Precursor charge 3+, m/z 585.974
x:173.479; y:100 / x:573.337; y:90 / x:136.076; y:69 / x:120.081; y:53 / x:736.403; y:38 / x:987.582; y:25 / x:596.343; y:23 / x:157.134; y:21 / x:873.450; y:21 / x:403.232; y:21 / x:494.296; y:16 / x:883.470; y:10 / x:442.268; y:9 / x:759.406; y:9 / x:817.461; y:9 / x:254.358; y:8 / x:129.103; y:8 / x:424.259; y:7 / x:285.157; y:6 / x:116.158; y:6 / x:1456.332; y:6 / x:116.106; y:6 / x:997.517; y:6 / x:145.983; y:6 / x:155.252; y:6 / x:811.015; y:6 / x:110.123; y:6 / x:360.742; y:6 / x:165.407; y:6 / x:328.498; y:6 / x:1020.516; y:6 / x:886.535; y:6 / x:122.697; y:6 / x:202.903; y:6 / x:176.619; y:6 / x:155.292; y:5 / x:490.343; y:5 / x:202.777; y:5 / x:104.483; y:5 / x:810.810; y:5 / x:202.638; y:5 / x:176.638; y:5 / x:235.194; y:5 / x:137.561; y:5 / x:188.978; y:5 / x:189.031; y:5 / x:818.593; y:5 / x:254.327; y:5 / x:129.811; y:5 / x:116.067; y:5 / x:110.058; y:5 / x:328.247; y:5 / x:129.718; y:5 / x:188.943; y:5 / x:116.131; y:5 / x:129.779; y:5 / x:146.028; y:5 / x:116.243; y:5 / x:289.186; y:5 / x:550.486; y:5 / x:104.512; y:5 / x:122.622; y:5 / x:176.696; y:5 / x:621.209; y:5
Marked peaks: y3 +AAK at 289.186, y4 +N at 403.232, y6 +GI at 573.337, y7 +Y at 736.403, y8 +F at 883.470, y9 +N at 997.517, b4 at 442.268, b6 +PG at 596.343, b7 +Y at 759.406, b8 +N at 873.450, b9 +F at 1020.516, y1-H2O at 129.103, b4-H2O at 424.259, int(GIN) at 285.157, Imm-F at 120.081, Imm-Y at 136.076
Call: KAIEPGYNFYGINAAK
Certainty: 0.99
Chemical formula: C82H122N20O23
Intensity explained: 48%
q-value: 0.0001
Taxon: Nitratidesulfovibrio vulgaris
Order taken from the database: K1-E4, P5-G6, G11-I12, A14-K16

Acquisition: The sample under study is from Nitratidesulfovibrio vulgaris str. Hildenborough. The study examines how the sulfonamide antibiotic sulfamethoxazole (SMX) affects the physiology and proteome of the sulfate-reducing bacterium Nitratidesulfovibrio vulgaris Hildenborough, which transforms SMX anaerobically. Triplicate cultures grown on hydrogen plus acetate with sulfate, with or without 100 µM SMX, and SMX cultures grown with lactate and sulfate were harvested in stationary phase for label-free shotgun proteomics. Recorded for this sample: strain: Hildenborough DSM 644; material: whole cell pellet; treatment: no sulfamethoxazole; dose: 0 µM; medium: hydrogen, acetate, sulfate; time: day 31, late stationary phase; extract: tryptic digest of crude extract. Digestion protease: trypsin. Data were collected with HCD fragmentation on Orbitrap Fusion.